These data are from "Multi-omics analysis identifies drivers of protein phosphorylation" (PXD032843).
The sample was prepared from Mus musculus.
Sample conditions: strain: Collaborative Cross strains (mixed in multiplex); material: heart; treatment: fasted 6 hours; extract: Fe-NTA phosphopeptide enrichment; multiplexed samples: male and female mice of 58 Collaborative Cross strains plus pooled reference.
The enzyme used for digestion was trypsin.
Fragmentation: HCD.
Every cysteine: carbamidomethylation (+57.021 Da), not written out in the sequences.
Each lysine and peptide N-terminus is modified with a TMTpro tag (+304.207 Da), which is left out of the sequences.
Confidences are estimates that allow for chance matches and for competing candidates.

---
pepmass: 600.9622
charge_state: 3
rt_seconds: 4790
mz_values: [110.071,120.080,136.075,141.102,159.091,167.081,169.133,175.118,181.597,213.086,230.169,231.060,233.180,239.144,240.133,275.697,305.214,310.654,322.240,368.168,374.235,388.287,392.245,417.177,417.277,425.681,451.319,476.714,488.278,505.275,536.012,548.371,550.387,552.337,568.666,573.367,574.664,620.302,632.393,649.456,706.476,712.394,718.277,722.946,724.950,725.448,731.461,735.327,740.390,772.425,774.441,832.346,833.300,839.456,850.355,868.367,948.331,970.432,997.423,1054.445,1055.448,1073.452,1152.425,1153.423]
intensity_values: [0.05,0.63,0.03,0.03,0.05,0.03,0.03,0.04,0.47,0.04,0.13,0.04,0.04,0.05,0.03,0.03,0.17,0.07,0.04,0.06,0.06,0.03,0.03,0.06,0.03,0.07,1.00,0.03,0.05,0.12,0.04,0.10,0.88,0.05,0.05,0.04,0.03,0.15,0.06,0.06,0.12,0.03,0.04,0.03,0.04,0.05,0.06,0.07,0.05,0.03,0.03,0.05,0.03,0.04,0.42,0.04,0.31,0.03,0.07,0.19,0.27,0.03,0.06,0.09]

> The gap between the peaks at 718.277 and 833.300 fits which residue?
The gap is 115.023, which matches aspartate (D), residue mass 115.027.

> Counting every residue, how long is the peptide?
It has 10 residues.

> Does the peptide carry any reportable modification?
Yes - phosphorylation on S1.

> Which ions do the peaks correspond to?
y1 (451.319) | y2 (550.387) | y2++ (275.697) | y3 (649.456) | y4 (706.476) | b3 (718.277) | b4 (833.300) | b5 (948.331) | b7 (1152.425) | b2-H3PO4 (505.275) | b3-H3PO4 (620.302) | b4-H3PO4 (735.327) | b5-H3PO4 (850.355) | b6-H3PO4 (997.423) | b7-H3PO4 (1054.445) | int. DD (231.060) | immonium F (120.080) | intact tag (305.214)

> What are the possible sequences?
  S(ph)MDDDFGVVK	99%

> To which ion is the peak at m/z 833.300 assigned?
At m/z 833.300: b4, corresponding to the first 4 residues (SMDD), charge 1+.

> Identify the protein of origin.
Segment polarity protein dishevelled homolog DVL-3 (Dvl3, Q61062), residues 48 to 57.

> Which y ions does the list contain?
y1, y2, y3 and y4.

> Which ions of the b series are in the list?
b3, b4, b5 and b7.